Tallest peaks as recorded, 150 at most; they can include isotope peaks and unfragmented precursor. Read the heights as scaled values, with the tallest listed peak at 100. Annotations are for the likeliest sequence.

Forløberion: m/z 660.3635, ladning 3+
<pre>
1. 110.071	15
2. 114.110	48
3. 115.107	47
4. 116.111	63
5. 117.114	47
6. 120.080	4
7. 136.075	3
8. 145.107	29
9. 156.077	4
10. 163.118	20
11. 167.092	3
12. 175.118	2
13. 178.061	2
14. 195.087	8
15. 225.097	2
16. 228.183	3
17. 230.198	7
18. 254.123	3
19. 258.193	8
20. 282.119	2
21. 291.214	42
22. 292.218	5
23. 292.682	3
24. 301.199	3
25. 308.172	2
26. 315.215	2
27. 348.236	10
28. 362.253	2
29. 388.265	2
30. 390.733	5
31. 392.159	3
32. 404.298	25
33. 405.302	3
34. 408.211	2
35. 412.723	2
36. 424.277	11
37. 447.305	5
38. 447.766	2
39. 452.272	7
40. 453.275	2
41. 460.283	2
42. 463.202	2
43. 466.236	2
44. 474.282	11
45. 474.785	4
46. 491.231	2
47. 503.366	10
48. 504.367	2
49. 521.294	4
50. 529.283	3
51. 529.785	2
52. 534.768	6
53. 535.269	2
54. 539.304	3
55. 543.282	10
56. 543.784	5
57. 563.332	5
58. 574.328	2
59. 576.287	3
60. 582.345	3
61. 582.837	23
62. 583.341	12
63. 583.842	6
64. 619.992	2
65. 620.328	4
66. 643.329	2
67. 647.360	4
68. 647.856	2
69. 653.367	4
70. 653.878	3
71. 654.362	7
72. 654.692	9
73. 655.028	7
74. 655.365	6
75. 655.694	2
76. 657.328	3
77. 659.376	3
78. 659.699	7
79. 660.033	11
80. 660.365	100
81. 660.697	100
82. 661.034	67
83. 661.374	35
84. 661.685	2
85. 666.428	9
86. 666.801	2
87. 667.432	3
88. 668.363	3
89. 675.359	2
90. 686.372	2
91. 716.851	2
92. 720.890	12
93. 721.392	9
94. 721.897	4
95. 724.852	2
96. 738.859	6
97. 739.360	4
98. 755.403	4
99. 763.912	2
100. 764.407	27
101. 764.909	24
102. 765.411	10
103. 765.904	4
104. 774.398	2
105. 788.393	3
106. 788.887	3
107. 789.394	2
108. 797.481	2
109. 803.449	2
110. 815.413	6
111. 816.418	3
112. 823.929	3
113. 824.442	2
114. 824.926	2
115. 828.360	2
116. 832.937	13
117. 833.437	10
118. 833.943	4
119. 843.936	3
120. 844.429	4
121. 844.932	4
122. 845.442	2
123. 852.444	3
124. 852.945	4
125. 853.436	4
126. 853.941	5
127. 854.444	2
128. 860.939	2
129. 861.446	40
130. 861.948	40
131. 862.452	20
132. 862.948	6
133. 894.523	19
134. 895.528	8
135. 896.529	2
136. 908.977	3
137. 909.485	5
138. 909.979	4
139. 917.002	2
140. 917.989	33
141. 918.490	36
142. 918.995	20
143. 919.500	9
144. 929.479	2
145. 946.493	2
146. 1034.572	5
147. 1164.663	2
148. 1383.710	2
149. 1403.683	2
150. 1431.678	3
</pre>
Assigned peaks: 291.214 y1, 404.298 y2, 503.366 y3, 666.428 y4, 894.523 y6, 447.766 y6 2+, 1164.663 y8, 582.837 y8 2+, 647.360 y9 2+, 720.890 y10 2+, 764.407 y11 2+, 832.937 y12 2+, 861.446 y13 2+, 258.193 b1, 315.215 b2, 452.272 b3, 539.304 b4, 686.372 b5, 815.413 b6, 408.211 b6 2+, 543.282 b8 2+, 657.328 b10 2+, 738.859 b11 2+, 788.393 b12 2+, 844.932 b13 2+, 574.328 y8-NH3 2+, 755.403 y11-H2O 2+, 823.929 y12-H2O 2+, 852.444 y13-H2O 2+, 521.294 b4-H2O, 668.363 b5-H2O, 534.768 b8-NH3 2+, 230.198 a1, 424.277 a3, 654.362 p-H2O 3+, 660.365 p 3+, 167.092 int. GH-CO, 195.087 int. GH, 225.097 int. HS, 282.119 int. GHS, 392.159 int. PMY, 491.231 int. PMYV, 110.071 immonium H, 120.080 immonium F, 136.075 immonium Y, 145.107 cleaved tag, 114.110 reporter ion, 115.107 reporter ion, 116.111 reporter ion, 117.114 reporter ion, 292.218 y1 isotope, 405.302 y2 isotope, 453.275 b3 isotope, 504.367 y3 isotope, 535.269 b8-NH3 2+ isotope, 543.784 b8 2+ isotope, 583.341 y8 2+ isotope, 583.842 y8 2+ 2nd isotope, 647.856 y9 2+ isotope, 654.692 p-H2O 3+ isotope, 655.028 p-H2O 3+ 2nd isotope, 655.365 p-H2O 3+ 3rd isotope, 660.697 p 3+ isotope, 661.034 p 3+ 2nd isotope, 661.374 p 3+ 3rd isotope, 667.432 y4 isotope, 721.392 y10 2+ isotope, 721.897 y10 2+ 2nd isotope, 739.360 b11 2+ isotope, 764.909 y11 2+ isotope, 765.411 y11 2+ 2nd isotope, 765.904 y11 2+ 3rd isotope, 788.887 b12 2+ isotope, 789.394 b12 2+ 2nd isotope, 816.418 b6 isotope, 824.442 y12-H2O 2+ isotope, 833.437 y12 2+ isotope, 833.943 y12 2+ 2nd isotope, 845.442 b13 2+ isotope, 852.945 y13-H2O 2+ isotope, 853.436 y13-H2O 2+ 2nd isotope, 853.941 y13-H2O 2+ 3rd isotope, 861.948 y13 2+ isotope, 862.452 y13 2+ 2nd isotope, 862.948 y13 2+ 3rd isotope, 895.528 y6 isotope, 896.529 y6 2nd isotope
Candidates, best first:
  [iTRAQ4plex]-IGHSFENRPMYVLK[iTRAQ4plex] (confident, 99%)
PTMs: an iTRAQ 4-plex tag on the N-terminus and an iTRAQ 4-plex tag on K14
Elemental formula: C85[13C]6H143N23[15N]2O22S
Calculated mass: 1978.0702 Da
Mass error: -0.8 ppm
Explained intensity: 79%
Species: Homo sapiens
Residues whose order the peaks leave open: N7-R8, P9-M10

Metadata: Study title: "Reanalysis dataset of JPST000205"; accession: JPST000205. In terms of species, the sample is from Homo sapiens. Sample details: strain: HCT116; material: cells; health: colorectal cancer; itraq mix: metastatic clone (116, 117) vs non-metastatic parent clone (114, 115). The proteins were cleaved with trypsin. Spectrometer: LTQ Orbitrap Velos.